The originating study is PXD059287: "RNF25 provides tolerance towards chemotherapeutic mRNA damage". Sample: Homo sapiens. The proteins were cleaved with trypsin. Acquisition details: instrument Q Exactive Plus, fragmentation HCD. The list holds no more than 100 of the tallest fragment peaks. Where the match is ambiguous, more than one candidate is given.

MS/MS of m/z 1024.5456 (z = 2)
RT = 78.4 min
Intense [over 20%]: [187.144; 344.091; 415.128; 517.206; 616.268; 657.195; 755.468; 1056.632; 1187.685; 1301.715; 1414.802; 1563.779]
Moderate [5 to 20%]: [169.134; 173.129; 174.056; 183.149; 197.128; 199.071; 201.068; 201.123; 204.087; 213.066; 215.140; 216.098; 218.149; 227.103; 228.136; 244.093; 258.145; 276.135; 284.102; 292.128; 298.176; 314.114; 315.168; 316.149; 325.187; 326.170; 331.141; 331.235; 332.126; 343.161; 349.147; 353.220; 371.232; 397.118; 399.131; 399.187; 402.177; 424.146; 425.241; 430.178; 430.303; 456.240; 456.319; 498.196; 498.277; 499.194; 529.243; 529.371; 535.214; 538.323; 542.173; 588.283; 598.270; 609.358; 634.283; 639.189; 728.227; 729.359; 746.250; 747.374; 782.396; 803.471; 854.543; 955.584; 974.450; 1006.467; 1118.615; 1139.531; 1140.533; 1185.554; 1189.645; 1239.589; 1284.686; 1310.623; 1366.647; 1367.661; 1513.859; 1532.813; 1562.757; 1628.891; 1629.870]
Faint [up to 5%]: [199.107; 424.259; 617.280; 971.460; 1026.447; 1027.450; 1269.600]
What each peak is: y_2 = 218.149; y_3 = 331.235; y_4 = 430.303; y_5 = 529.371; y_7 = 755.468; y_8 = 854.543; y_9 = 955.584; y_10 = 1056.632; y_11 = 1187.685; y_12 = 1301.715; y_13 = 1414.802; y_14 = 1513.859; y_15 = 1628.891; b_2 = 292.128; b_3 = 349.147; b_5 = 535.214; b_6 = 634.283; b_7 = 747.374; y_2-NH3 = 201.123; y_12-NH3 = 1284.686; b_3-H2O = 331.141; b_4-H2O = 402.177; b_5-H2O = 517.206; b_6-H2O = 616.268; b_7-H2O = 729.359; b_9-H2O = 974.450; int(VP-CO) = 169.134; int(VP) = 197.128; int(PE-CO) = 199.107; int(PE) = 227.103; int(IN) = 228.136; int(GAD) = 244.093; int(TVP) = 298.176; int(VPE) = 326.170; int(GADV) = 343.161; int(VPEV) = 425.241; int(PEVVL) = 538.323; int(PEVVLA) = 609.358
Rank 1: TW(kyn)GADVINMTTVPEVVLAK
Match probability: 90%
Close rivals: none found
PTMs: oxidation to kynurenine on W2; Formula: C91H150N22O29S; Mass error: +5.2 ppm; Matched intensity: 51%; Cleavages seen: 15 of 18; Source protein: S-methyl-5'-thioadenosine phosphorylase (MTAP, Q13126); Observed mass: 2047.077 Da; Order taken from the database: T1-W2, P13-E14, A18-K19